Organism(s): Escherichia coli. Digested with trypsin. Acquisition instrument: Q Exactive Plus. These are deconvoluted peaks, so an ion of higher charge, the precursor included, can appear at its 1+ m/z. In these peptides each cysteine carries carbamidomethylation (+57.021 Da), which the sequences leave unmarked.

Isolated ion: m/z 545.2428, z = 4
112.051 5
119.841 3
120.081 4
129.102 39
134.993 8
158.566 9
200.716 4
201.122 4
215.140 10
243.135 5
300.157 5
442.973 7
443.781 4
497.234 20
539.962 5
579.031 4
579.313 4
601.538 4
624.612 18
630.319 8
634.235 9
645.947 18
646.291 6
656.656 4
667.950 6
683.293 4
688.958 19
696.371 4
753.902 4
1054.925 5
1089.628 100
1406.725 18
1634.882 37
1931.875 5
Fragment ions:
m/z 630.319: y(6)
m/z 645.947: y(17)^3+
m/z 688.958: y(18)^3+
m/z 243.135: b(2)
m/z 215.140: a(2)
m/z 120.081: F immonium
Peptide matches:
1. LEEGRQSSM[+15.9949]FDDHPASAER	60%
2. another sequence or form	40%
Neutral mass: 2176.942 Da